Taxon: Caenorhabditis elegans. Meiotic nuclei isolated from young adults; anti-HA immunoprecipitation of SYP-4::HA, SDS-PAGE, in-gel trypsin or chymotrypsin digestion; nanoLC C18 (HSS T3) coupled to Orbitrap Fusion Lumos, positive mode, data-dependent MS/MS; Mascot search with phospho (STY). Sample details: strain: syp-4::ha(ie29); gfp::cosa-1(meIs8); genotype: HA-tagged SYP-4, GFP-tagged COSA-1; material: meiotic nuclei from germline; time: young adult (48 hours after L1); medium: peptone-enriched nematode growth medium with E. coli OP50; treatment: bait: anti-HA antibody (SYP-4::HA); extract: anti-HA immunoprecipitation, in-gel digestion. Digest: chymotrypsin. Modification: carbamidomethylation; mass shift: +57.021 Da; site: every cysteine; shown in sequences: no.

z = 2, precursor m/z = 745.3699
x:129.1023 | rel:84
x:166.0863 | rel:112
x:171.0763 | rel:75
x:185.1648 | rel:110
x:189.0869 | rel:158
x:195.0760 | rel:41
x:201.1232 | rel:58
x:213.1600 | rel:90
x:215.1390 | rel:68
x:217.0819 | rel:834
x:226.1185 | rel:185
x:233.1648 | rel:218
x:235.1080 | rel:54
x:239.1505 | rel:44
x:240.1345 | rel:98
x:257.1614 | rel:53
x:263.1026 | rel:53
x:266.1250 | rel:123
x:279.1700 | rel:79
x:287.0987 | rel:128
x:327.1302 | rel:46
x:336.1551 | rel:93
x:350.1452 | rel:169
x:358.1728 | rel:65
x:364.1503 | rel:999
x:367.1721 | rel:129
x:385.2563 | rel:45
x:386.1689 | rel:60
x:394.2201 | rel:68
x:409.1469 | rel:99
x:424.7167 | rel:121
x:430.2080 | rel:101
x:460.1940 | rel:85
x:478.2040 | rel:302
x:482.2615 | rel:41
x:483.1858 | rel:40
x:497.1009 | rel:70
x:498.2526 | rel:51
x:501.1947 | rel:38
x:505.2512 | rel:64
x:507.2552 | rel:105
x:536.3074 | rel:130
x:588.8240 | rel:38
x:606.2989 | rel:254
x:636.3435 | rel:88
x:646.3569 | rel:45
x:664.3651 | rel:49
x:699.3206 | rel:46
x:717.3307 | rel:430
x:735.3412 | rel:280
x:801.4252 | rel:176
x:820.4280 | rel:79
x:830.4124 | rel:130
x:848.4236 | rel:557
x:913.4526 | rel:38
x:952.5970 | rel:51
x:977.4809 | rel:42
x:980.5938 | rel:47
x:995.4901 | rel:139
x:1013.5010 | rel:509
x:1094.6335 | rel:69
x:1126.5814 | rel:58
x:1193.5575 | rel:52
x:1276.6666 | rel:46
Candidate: TDFIPDHQKELF 0.99
Modifications: none
Matched intensity: 56%
Bond coverage: 8 of 11
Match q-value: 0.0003
Protein: Methylcrotonoyl-CoA carboxylase subunit alpha, mitochondrial (mccc-1, O45430)
Position in protein: 454-465
Protein's organism: Caenorhabditis elegans
Ion assignments:
166.0863: y1
189.0869: a2
217.0819: b2
235.1080: int. DF-CO
257.1614: int. QK
263.1026: int. DF
266.1250: int. HQ
279.1700: y2
336.1551: a3
350.1452: int. PDH
364.1503: b3
394.2201: int. HQK
478.2040: int. PDHQ
498.2526: y8-H2O^2
507.2552: y8^2
536.3074: y4
606.2989: int. PDHQK
646.3569: y5-H2O
664.3651: y5
735.3412: int. PDHQKE
801.4252: y6
995.4901: y8-H2O
1013.5010: y8
1126.5814: y9
1193.5575: b10-H2O